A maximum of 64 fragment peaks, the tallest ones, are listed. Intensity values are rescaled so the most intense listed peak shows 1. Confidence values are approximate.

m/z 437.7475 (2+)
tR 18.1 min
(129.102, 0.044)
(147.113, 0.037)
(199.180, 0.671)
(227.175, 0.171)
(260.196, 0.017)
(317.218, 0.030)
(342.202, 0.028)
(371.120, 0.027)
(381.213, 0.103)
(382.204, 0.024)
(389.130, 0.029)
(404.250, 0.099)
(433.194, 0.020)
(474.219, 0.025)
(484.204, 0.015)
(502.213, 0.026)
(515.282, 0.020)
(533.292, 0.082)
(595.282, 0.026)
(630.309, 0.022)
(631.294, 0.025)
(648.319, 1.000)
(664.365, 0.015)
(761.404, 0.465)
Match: ILDESGLK
ID confidence: firm, 99%
Modifications: none | Molecular formula: C38H67N9O14 | Calculated monoisotopic mass: 873.4807 Da | Error: -0.3 ppm | Intensity explained: 91% | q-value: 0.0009 | Order taken from the database: none
Fragment assignments:
129.102	y1-H2O
147.113	y1
199.180	a2
227.175	b2
260.196	y2
317.218	y3
342.202	b3
389.130	internal DESG
404.250	y4
515.282	y5-H2O
533.292	y5
630.309	y6-H2O
631.294	y6-NH3
648.319	y6
761.404	y7

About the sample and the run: Conditions of this sample: material: biological traces on historical clothing; extract: SDS-PAGE single band, trypsin digest. Digest: trypsin. Measurements were performed with Orbitrap Astral as the instrument.